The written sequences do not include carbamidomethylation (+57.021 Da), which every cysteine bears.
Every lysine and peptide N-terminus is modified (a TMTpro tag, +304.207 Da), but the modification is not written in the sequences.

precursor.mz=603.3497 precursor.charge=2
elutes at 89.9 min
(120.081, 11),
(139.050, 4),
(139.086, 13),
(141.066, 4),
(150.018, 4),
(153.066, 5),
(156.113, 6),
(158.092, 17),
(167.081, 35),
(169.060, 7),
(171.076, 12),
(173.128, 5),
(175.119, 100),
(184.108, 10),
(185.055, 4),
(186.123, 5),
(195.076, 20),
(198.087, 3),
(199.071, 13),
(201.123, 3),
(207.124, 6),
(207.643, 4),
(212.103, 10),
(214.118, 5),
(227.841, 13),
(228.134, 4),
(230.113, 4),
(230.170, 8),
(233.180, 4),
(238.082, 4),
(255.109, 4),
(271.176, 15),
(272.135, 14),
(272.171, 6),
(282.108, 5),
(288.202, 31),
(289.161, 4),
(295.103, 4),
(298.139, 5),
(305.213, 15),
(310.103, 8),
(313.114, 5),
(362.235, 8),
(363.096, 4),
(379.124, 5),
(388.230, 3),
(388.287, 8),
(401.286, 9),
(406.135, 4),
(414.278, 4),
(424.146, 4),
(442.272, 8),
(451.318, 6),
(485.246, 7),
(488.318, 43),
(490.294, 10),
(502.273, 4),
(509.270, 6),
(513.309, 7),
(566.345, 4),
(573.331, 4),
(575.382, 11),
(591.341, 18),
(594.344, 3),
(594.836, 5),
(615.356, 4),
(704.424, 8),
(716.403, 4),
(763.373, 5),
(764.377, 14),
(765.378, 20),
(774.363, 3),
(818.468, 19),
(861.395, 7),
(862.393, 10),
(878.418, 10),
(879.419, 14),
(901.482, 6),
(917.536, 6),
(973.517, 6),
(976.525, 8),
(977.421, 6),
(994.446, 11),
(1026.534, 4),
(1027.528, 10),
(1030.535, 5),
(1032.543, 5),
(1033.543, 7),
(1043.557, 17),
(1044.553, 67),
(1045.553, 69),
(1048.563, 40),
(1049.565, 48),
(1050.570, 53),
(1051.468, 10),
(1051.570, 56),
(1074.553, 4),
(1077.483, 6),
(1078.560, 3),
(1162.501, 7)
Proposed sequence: GQTLNVNR
Reliability: very strong, 99%
PTMs: only the fixed ones
Calculated mass: 1204.6849 Da
Intensity explained: 21%
Source protein: Pre-rRNA-processing protein TSR1 homolog (TSR1, Q2NL82)
Position in protein: 280-287
Taxon: Homo sapiens
Stretches of unproven order: none
Explained peaks: 175.119: y1; 289.161: y2; 388.230: y3; 502.273: y4; 615.356: y5; 716.403: y6; 362.235: b1; 490.294: b2; 591.341: b3; 704.424: b4; 818.468: b5; 917.536: b6; 158.092: y1-NH3; 272.135: y2-NH3; 485.246: y4-NH3; 573.331: b3-H2O; 594.344: prec-H2O^2+; 594.836: prec-NH3^2+; 305.213: tag ion

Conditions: The origin of the sample is Homo sapiens. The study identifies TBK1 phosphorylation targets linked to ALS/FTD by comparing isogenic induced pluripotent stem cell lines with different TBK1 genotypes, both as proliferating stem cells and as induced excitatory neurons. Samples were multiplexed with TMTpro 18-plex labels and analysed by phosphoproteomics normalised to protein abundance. Conditions of this sample: method: TMTpro 18-plex, Orbitrap HCD MS2. For digestion, trypsin was used. MS/MS fragmentation: HCD.